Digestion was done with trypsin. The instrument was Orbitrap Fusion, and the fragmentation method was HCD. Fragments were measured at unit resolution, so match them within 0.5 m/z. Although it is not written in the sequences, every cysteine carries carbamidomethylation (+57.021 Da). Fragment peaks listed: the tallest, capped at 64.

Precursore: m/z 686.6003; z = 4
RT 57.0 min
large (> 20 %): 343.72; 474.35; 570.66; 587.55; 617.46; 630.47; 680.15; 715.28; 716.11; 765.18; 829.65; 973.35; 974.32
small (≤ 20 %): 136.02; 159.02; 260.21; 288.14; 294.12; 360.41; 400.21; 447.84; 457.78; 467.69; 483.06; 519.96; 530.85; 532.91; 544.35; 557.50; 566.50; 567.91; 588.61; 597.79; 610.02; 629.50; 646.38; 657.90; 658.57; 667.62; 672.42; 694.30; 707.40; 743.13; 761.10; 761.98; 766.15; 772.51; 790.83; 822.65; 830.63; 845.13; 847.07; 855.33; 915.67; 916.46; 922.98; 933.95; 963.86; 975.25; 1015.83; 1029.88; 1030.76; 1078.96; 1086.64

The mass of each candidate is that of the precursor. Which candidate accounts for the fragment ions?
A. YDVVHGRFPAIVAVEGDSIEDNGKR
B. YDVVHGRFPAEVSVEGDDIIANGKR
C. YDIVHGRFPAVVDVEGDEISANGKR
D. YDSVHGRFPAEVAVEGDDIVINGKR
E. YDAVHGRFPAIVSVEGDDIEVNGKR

D, which is YDSVHGRFPAEVAVEGDDIVINGKR. The b and y ions that match come to 7 for A, 8 for B, 8 for C, 21 for D and 13 for E.

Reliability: 0.99
Labelled peaks: 294.12 = y5²⁺, 343.72 = y6²⁺, 360.41 = y3, 400.21 = y7²⁺, 457.78 = y8²⁺, 474.35 = y4, 587.55 = y5, 588.61 = y5 isotope, 630.47 = b11²⁺, 657.90 = y12²⁺, 680.15 = b12²⁺, 715.28 = b13²⁺, 743.13 = y14²⁺, 765.18 = b14²⁺, 822.65 = y23³⁺, 829.65 = b15²⁺, 915.67 = b17²⁺, 963.86 = b18-H2O²⁺, 973.35 = b18²⁺, 1078.96 = b20²⁺, 1086.64 = y10